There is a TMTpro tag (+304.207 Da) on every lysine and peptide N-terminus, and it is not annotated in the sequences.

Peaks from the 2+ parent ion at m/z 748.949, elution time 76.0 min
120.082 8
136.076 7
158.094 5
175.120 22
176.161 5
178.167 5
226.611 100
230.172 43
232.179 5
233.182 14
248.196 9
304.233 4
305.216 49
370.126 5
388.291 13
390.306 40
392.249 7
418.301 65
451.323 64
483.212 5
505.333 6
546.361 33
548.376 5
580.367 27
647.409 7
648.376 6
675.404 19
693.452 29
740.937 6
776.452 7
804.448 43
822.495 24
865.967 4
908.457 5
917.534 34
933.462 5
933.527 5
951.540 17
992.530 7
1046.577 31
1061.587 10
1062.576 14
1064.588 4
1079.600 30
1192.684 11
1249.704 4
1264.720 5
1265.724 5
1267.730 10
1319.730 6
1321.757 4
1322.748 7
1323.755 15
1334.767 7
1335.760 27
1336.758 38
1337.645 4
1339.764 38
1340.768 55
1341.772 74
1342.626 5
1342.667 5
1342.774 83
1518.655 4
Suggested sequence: IQEELEK
Confidence: 0.45
Runners-up: LQEELEK (0.45)
What each peak is (best match):
- 305.216: cleaved tag
- 390.306: a1
- 418.301: b1
- 451.323: y1
- 546.361: b2
- 580.367: y2
- 647.409: a3
- 675.404: b3
- 693.452: y3
- 776.452: a4
- 804.448: b4
- 822.495: y4
- 917.534: b5
- 933.527: y5-H2O
- 951.540: y5
- 1046.577: b6
- 1061.587: y6-H2O
- 1062.576: y6-NH3
- 1079.600: y6

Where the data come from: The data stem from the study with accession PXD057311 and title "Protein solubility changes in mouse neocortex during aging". The sample material stems from Mus musculus. The sample: run type: fraction series; material: neocortex; fraction: basic pH fraction 54. The digest was prepared with trypsin. MS/MS on Orbitrap Exploris 480, fragmentation by HCD.